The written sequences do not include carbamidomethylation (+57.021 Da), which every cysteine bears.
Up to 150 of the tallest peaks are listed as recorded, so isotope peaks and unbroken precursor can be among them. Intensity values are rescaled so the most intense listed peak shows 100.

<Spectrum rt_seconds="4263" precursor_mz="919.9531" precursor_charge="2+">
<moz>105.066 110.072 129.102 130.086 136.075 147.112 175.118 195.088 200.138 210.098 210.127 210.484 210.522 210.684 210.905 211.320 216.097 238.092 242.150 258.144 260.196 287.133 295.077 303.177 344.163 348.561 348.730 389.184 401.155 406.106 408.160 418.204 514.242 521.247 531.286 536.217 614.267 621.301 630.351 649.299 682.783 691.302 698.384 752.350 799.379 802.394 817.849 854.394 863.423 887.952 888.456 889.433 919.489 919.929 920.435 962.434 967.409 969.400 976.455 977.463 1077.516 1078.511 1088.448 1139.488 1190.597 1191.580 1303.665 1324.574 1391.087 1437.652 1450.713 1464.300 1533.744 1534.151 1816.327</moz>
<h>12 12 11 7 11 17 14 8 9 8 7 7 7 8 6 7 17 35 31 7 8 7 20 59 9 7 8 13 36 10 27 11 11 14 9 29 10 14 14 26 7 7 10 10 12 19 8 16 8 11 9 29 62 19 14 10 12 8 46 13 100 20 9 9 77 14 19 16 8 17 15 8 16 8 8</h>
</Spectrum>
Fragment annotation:
y1 +R: 175.118
y2 +Q: 303.177
y3 +D: 418.204
y4 +L: 531.286
y5 +V: 630.351
y7 +GD: 802.394
y8 +S: 889.433
y9 +S: 976.455
y10 +T: 1077.516
y11 +I: 1190.597
y12 +I: 1303.665
y13 +M[Oxidation]: 1450.713
y14^2 +M[Oxidation]: 799.379
b2 +IQ: 242.150
b3 +M[Oxidation]: 389.184
b4 +M[Oxidation]: 536.217
b5 +I: 649.299
b7 +IT: 863.423
y14-CH4SO: 1533.744
y15-H2O^2: 854.394
b6-CH4SO: 698.384
prec-CH4SO^2: 887.952
internal M[Oxidation]M[Oxidation]: 295.077
internal M[Oxidation]M[Oxidation]I: 408.160
internal M[Oxidation]M[Oxidation]II: 521.247
prec-CH4SO^2 M+1: 888.456
y9 M+1: 977.463
y10 M+1: 1078.511
Suggested sequence: IQM[Oxidation]M[Oxidation]IITSSGDVLDQR
Reliability: almost certain
Modifications: oxidation on M3 and oxidation on M4
Calculated monoisotopic mass: 1837.8914 Da
Precursor error: +0.1 ppm
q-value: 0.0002
Measured neutral mass: 1837.892 Da
Stretches of unproven order: I1-Q2, G10-D11

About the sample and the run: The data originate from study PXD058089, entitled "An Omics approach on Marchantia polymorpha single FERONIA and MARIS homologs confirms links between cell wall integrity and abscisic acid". Taxon: Marchantia polymorpha. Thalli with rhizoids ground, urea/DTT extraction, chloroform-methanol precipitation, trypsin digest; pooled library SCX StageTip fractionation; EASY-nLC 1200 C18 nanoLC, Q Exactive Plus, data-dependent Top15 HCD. Sample conditions: run type: fraction series; material: thallus with rhizoids; pooled conditions: Tak-1, Tak-2, Mpfer-1, Mpmri-1; extract: strong cation exchange fractionation; fraction: SCX fraction 5. Protease: trypsin. How were the spectra acquired? On Q Exactive Plus, using HCD.